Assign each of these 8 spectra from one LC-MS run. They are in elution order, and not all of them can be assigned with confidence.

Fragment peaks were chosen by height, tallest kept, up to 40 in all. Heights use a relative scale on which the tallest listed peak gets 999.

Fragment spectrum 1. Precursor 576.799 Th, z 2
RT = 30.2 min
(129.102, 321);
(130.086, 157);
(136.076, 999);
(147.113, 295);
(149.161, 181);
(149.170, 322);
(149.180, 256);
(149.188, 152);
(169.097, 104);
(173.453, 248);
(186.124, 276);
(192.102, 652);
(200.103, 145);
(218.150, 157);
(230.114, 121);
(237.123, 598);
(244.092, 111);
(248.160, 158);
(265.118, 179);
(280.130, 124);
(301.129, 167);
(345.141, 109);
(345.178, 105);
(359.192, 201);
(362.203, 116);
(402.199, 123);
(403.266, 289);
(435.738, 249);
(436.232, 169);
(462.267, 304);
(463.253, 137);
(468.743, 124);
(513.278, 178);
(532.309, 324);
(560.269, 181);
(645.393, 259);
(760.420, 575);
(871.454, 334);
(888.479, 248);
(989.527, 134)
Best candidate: YTQDIEK(cam)AK - likely, 75%
Identified fragments:
mz,ion
129.102,y1-18
130.086,y1-17
136.076,Y immonium
147.113,y1
218.150,y2
230.114,internal TQ
237.123,a2
244.092,internal QD
265.118,b2
345.141,internal TQD
403.266,y3
435.738,y7-18^2+
436.232,y7-17^2+
532.309,y4
645.393,y5
760.420,y6
871.454,y7-17
888.479,y7
989.527,y8

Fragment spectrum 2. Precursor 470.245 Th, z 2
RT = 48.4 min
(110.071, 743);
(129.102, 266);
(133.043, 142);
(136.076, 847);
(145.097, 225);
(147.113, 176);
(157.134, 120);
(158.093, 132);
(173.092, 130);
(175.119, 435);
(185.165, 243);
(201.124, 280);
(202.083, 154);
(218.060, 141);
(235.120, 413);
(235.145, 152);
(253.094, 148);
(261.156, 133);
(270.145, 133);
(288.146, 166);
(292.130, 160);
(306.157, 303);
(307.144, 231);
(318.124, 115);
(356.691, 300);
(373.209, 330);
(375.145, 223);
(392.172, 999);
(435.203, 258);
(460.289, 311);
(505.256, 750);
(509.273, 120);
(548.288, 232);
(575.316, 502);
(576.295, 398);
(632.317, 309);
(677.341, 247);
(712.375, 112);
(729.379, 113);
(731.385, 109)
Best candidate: GAYVIGAC(cam)K as its M+1 isotope - very likely, 85%
Explained intensity: 20%
Species: Fusobacterium nucleatum
Identified fragments:
mz,ion
129.102,y1-18
133.043,C(cam) immonium
136.076,Y immonium
147.113,y1
292.130,b3
307.144,y2
435.203,y4
548.288,y5

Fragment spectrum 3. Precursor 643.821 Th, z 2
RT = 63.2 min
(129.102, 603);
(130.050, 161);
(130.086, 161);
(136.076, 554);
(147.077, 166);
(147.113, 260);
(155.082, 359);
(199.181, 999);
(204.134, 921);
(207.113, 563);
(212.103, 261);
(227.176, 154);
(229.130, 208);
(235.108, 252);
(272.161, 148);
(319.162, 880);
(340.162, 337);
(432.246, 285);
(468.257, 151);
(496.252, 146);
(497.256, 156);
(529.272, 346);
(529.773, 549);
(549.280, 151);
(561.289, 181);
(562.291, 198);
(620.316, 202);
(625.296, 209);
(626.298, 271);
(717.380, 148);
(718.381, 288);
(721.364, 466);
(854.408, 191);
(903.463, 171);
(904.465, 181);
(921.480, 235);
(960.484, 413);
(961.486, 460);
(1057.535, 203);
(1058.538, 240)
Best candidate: AYESLTAYNPR as its M+2 isotope - very likely, 85%
Explained intensity: 22%
Species: Fusobacterium nucleatum
Identified fragments:
mz,ion
136.076,Y immonium
207.113,a2
235.108,b2
549.280,y4
620.316,y5
721.364,y6
903.463,y8-18
904.465,y8-18 isotope
921.480,y8

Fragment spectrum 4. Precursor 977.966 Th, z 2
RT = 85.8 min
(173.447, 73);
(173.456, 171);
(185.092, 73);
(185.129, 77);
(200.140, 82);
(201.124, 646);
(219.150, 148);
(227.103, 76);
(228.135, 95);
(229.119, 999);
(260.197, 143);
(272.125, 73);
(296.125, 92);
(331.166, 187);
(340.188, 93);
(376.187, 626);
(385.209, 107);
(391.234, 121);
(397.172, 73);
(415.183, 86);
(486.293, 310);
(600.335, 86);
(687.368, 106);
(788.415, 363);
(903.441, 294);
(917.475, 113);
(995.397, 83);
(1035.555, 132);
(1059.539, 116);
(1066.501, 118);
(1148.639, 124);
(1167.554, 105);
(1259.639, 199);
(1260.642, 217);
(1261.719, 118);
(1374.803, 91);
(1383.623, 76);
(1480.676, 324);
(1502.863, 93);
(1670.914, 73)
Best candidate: DIFVPSETYN(deam)TSNPELK - near certain, 99%
Explained intensity: 63%
Species: Fusobacterium nucleatum
Identified fragments:
mz,ion
185.092,internal PS
201.124,a2
227.103,internal PE
229.119,b2
260.197,y2
340.188,internal PEL
376.187,b3
415.183,internal PSET
486.293,y4
600.335,y5
687.368,y6
788.415,y7
903.441,y8
1066.501,y9
1167.554,y10
1383.623,y12
1480.676,y13

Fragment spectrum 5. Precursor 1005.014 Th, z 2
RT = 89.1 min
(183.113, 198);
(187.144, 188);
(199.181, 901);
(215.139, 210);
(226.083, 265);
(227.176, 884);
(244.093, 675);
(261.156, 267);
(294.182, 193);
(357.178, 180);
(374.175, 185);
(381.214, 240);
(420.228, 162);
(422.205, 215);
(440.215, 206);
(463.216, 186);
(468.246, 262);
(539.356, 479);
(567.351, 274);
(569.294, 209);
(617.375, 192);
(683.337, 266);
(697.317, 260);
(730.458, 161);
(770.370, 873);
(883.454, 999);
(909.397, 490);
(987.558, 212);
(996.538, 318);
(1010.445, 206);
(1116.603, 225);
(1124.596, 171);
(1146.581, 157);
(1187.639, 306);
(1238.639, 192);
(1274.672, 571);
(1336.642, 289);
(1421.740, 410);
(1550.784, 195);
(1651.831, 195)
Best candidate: ILLDNSN(deam)NQILSNTSSFK - toss-up, 55% / ILLDN(deam)SNNQILSNTSSFK - long shot, 35%
These differ only in where the modification sits.
Species: Fusobacterium nucleatum
Identified fragments for the leading candidate:
mz,ion
199.181,a2
227.176,b2
294.182,y2
381.214,y3
468.246,y4
569.294,y5
683.337,y6
770.370,y7
883.454,y8
996.538,y9
1124.596,y10
1238.639,y11
1336.642,y12-17

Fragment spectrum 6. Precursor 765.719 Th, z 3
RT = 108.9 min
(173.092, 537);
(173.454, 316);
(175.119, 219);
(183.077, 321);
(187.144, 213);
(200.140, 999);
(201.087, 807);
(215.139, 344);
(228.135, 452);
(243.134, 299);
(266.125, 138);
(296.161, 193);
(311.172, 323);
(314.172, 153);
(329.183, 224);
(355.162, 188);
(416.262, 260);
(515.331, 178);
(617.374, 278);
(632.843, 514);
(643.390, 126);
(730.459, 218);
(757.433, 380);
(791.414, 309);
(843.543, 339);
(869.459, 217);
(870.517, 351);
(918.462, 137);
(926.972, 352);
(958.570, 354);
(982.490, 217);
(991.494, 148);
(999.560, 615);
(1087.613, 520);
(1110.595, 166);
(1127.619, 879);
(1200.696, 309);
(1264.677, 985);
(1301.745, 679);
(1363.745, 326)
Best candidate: EALEN(deam)GVSMVHQELNQVLQR - near certain, 99%
Explained intensity: 73%
Species: Fusobacterium nucleatum
Identified fragments:
mz,ion
173.092,a2
175.119,y1
183.077,b2-18
200.140,internal LN-28
201.087,b2
215.139,internal LE-28
228.135,internal LN
243.134,internal LE
266.125,internal HQ
296.161,b3-18
314.172,b3
416.262,y3
515.331,y4
632.843,y10^2+
643.390,y5
757.433,y6
791.414,y13^2+
869.459,y15^2+
870.517,y7
918.462,y16-17^2+
926.972,y16^2+
982.490,y17-18^2+
991.494,y17^2+
999.560,y8
1110.595,y9-17
1127.619,y9
1264.677,y10
1363.745,y11

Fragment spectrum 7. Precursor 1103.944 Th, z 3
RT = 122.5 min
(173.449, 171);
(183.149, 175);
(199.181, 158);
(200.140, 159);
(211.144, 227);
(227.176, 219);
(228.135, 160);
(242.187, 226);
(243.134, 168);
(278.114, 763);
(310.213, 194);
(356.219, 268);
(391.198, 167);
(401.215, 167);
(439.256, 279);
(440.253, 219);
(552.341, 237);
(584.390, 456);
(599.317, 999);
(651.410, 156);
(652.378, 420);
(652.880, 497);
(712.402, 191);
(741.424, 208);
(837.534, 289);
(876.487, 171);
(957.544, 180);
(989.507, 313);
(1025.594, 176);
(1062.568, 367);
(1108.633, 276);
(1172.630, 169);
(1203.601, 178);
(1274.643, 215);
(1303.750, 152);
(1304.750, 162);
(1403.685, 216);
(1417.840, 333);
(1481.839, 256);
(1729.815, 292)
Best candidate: YNLKPLVEIVATGTGGVDPLVM(ox)GMGPVPAIRK as its M+1 isotope - very likely, 85%
Explained intensity: 61%
Species: Fusobacterium nucleatum
Identified fragments:
mz,ion
183.149,internal PL-28
200.140,y3-17^2+
211.144,internal PL
228.135,internal NL
242.187,internal LK
243.134,internal EI
278.114,b2
310.213,internal PLV
391.198,b3
439.256,internal PLVE
552.341,internal PLVEI
584.390,y5
599.317,b5-17
651.410,internal PLVEIV
712.402,b6-17
741.424,y14^2+
837.534,y8
957.544,b8
1025.594,y10
1108.633,y11-64
1172.630,y11
1417.840,y14-64
1481.839,y14

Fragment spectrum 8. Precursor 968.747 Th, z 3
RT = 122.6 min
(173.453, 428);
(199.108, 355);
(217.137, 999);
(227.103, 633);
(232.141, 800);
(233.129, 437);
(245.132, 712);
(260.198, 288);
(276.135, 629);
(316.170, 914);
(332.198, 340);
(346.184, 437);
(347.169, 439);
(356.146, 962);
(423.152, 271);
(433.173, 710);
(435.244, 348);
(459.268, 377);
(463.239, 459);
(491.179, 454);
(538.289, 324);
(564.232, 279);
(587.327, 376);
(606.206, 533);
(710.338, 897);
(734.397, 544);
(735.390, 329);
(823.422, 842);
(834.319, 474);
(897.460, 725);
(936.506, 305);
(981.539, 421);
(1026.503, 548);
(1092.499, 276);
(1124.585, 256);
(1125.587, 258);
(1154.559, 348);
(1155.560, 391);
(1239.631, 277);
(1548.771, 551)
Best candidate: SDNPDYDDIDIPEEMQEYFQINGR as its M+1 isotope - likely, 65% / SDN(deam)PDYDDIDIPEEMQEYFQINGR - long shot, 20%
Deamidation and a 13C precursor both add about 1 Da.
Species: Fusobacterium nucleatum
Identified fragments for the leading candidate:
mz,ion
232.141,y2
346.184,y3
356.146,internal PEE
459.268,y4
491.179,internal PDYD
587.327,y5
606.206,internal PDYDD
734.397,y6
897.460,y7
1026.503,y8
1154.559,y9
1155.560,y9 isotope

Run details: The sample is from Fusobacterium nucleatum subsp. nucleatum ATCC 23726. Recorded for this sample: strain: ATCC 23726; material: cells; genome: NZ_CP028109.1. Proteolytic enzyme: trypsin. For these measurements the instrument was Orbitrap Fusion and fragmentation was done by HCD.